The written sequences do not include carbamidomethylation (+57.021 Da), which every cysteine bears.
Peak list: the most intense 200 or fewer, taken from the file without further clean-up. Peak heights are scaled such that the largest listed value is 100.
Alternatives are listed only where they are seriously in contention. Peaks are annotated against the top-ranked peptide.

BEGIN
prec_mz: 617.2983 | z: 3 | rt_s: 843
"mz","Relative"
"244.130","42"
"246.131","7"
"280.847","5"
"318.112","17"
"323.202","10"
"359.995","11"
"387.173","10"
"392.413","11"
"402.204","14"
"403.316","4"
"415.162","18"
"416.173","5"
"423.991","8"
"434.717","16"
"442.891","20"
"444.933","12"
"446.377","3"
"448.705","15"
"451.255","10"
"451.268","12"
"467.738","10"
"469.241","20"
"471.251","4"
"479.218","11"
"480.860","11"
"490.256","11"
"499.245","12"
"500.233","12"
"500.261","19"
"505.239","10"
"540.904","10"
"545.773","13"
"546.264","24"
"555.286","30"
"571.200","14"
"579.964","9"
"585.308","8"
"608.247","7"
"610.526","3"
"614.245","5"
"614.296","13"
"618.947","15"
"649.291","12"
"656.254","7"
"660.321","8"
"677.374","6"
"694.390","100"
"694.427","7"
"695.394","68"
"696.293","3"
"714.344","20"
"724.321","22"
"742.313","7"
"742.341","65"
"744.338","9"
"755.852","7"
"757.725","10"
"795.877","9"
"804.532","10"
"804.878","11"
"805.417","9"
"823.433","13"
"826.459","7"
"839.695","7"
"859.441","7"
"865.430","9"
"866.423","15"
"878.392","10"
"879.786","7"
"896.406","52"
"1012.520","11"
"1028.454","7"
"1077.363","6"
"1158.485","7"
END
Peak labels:
m/z 244.130: y2
m/z 469.241: y4
m/z 694.390: y6
m/z 823.433: y7
m/z 402.204: b4
m/z 499.245: b5
m/z 742.341: b8
m/z 896.406: b10
m/z 448.705: b10++
m/z 677.374: y6-NH3
m/z 805.417: y7-H2O
m/z 545.773: y10-H2O++
m/z 546.264: y10-NH3++
m/z 724.321: b8-H2O
m/z 878.392: b10-H2O
m/z 714.344: a8
m/z 318.112: int. GME
m/z 415.162: int. EPGM
m/z 451.268: int. PKPQ
m/z 695.394: y6 13C
Sequences that fit:
* KGSEPGGEPGMEPKPQPQ (confidence 90%)
Formula: C78H124N22O28S
Explained intensity: 52%
Bond coverage: 8 of 17
Protein match: ATP-dependent zinc metalloprotease FtsH (ftsH, Q57BI9)
Position in protein: 627-644
Observed mass: 1848.873 Da
Stretches of unproven order: K1-E4, G6-E8, P9-G10, P13-K14, P15-Q16, P17-Q18

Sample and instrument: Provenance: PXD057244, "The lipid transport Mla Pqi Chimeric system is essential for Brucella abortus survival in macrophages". In terms of species, the sample is from Brucella abortus. Proteins were subjected to digestion with trypsin. Measured on timsTOF Pro.